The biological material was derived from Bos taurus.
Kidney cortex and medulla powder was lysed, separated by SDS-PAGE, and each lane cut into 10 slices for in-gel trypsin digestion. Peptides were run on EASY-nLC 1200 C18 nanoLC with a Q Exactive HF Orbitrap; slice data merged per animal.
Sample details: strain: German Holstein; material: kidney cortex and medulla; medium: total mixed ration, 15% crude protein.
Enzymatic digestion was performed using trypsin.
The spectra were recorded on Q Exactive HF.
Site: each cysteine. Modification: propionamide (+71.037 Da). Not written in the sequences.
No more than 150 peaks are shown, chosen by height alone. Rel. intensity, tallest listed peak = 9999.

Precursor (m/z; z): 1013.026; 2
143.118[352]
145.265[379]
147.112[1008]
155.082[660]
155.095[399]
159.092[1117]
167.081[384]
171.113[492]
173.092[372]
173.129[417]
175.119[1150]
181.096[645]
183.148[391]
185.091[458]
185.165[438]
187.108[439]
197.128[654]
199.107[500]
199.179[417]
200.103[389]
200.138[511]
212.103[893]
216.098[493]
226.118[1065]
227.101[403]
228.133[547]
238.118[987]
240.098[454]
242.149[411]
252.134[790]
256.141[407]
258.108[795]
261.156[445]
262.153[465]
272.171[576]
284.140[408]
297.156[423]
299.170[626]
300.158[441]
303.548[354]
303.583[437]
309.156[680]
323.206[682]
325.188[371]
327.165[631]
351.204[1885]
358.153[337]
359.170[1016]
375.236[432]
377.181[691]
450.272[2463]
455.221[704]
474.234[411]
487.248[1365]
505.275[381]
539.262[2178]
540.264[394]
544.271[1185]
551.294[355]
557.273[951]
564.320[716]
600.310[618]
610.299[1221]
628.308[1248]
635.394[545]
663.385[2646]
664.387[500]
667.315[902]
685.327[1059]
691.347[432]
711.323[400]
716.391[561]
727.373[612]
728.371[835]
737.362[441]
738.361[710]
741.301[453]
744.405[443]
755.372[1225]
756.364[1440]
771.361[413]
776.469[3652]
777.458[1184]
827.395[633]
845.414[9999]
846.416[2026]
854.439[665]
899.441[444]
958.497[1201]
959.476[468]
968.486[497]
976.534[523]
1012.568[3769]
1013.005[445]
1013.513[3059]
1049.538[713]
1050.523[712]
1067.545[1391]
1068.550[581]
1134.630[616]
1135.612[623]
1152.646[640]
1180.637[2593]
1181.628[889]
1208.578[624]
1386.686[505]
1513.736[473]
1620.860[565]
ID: EAGFPPGVVNVIPGFGPTAGAA
ID confidence: 90%
Calculated mass: 2024.0367 Da | Share of listed intensity explained: 38% | From protein: Aldehyde dehydrogenase, mitochondrial (ALDH2, P20000) | Precursor neutral mass: 2024.037 Da
Peak annotations:
a2 173.092
y3-H2O 200.103
b3-H2O 240.098
int. PPG 252.134
b3 258.108
int. GPTA 327.165
int. PPGV 351.204
int. PGFG 359.170
int. PPGVV 450.272
y6 487.248
y7 544.271
int. PGFGPT 557.273
y8 691.347
a8 727.373
b8-H2O 737.362
b8 755.372
y10-H2O 827.395
y10 845.414
y10 isotope 846.416
b9 854.439
y11 958.497
b10 968.486
b11-H2O 1049.538
b11-NH3 1050.523
b11 1067.545
b11 isotope 1068.550
a12 1152.646
b12 1180.637
y18 1620.860